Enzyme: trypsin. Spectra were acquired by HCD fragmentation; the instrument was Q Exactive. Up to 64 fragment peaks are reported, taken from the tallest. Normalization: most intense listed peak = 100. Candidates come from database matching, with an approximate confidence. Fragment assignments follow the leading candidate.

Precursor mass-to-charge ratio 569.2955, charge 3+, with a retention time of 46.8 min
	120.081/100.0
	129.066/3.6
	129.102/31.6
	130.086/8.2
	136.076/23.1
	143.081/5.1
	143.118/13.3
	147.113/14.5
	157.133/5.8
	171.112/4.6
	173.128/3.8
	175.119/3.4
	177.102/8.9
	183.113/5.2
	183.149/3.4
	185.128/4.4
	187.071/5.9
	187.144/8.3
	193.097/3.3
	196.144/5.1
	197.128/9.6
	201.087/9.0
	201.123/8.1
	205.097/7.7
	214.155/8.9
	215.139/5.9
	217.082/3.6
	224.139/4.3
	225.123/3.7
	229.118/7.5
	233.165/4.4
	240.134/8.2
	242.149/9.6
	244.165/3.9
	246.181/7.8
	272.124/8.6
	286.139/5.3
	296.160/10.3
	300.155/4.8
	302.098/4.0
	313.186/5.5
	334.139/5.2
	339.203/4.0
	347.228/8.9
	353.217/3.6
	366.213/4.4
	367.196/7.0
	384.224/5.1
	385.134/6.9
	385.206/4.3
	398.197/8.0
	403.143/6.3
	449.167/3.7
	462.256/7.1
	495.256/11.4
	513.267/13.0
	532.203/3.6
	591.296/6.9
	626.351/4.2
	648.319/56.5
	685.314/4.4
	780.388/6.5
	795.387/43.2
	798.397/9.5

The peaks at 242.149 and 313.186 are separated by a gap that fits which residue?
The gap comes to 71.037. The residue that fits is alanine (A), residue mass 71.037.

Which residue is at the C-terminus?
Residue: lysine (K).

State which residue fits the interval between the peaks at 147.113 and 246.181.
The peaks are 99.068 apart, matching valine (V) with residue mass 99.068.

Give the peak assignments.
120.08 Imm-F | 648.32 y6 | 795.39 y7 | 129.10 y1-H2O | 147.11 y1 | 143.12 internal GL-CO | 513.27 b5 | 495.26 b5-H2O | 296.16 b3-NH3 | 242.15 b2 | 798.40 b8 | 201.09 internal AE | 347.23 y3 | 177.10 internal FG-CO | 214.16 a2 | 272.12 internal AAE | 130.09 y1-NH3 | 201.12 internal TV | 398.20 y7++ | 246.18 y2 | 205.10 internal FG | 229.12 internal ID | 462.26 y4 | 367.20 b4-NH3 | 591.30 y5 | 780.39 b8-H2O | 403.14 internal GEDT | 187.07 internal GE | 157.13 internal IA-CO | 313.19 b3 | 286.14 internal IDG | 334.14 internal FGE | 183.11 internal TV-H2O | 143.08 internal AA | 384.22 b4 | 171.11 internal GL | 185.13 internal IA | 366.21 b4-H2O | 385.21 internal IAAE | 224.14 b2-H2O | 626.35 b6 | 302.10 internal GED | 173.13 internal TV-CO | 225.12 b2-NH3 | 449.17 internal FGED | 217.08 internal DT

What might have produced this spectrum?
#1 QIAAEIDGLFGEDTVK [99%]

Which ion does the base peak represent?
m/z 120.081 is identified as Imm-F, representing the immonium ion of phenylalanine.